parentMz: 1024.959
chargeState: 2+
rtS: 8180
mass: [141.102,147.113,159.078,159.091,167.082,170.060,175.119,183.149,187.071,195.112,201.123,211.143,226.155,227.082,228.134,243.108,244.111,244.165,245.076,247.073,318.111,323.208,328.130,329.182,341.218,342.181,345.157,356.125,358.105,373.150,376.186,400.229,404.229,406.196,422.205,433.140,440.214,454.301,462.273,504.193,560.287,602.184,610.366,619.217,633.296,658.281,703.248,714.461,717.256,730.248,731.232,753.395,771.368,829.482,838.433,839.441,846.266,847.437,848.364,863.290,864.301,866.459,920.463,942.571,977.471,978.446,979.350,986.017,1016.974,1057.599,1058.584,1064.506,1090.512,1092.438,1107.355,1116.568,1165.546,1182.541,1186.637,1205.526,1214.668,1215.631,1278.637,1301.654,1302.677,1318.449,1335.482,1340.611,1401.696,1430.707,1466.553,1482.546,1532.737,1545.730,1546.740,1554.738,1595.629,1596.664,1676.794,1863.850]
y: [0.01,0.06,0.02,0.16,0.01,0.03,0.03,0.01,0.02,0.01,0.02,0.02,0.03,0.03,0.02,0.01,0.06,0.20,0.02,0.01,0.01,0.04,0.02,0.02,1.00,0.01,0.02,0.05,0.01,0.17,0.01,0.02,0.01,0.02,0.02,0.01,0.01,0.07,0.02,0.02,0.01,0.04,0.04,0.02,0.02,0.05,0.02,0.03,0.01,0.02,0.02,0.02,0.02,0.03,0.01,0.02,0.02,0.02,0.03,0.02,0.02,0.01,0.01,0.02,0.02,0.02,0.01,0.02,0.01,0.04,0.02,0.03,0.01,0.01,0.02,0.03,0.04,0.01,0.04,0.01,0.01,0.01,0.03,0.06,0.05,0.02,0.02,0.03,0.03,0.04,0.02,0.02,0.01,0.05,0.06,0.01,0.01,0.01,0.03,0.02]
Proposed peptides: {"WGEMDEDEDLDFLLPPK": "99%"}
Modified residues: none
Theoretical neutral mass: 2047.9085 Da
Share of listed intensity explained: 67%
Bonds covered: 15 of 16
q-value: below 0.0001
Taxon: Arabidopsis thaliana
Fragment assignments: 147.11 = y1, 244.17 = y2, 341.22 = y3, 454.30 = y4, 714.46 = y6, 829.48 = y7, 942.57 = y8, 1057.60 = y9, 1186.64 = y10, 1301.65 = y11, 1430.71 = y12, 1545.73 = y13, 1676.79 = y14, 244.11 = b2, 373.15 = b3, 504.19 = b4, 619.22 = b5, 863.29 = b7, 1107.36 = b9, 1335.48 = b11, 1482.55 = b12, 1595.63 = b13, 226.16 = y2-H2O, 323.21 = y3-H2O, 730.25 = b6-H2O, 345.16 = a3, 159.08 = internal GE-CO, 183.15 = internal LP-CO, 187.07 = internal GE, 195.11 = internal PP, 211.14 = internal LP, 245.08 = internal DE, 247.07 = internal MD, 318.11 = internal GEM, 376.19 = internal LDF, 433.14 = internal GEMD, 159.09 = Imm-W, 864.30 = b7 M+1, 1546.74 = y13 M+1

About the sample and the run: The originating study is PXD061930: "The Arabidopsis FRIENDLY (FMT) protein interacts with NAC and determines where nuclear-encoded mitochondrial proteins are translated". The sample was prepared from Arabidopsis thaliana. Sample details: material: seedlings; time: 8 days growth, 6 h biotin labelling; medium: liquid medium; extract: streptavidin-purified biotinylated proteins, on-bead trypsin digest. Proteins were proteolysed with trypsin. For these measurements the instrument was Q Exactive Plus.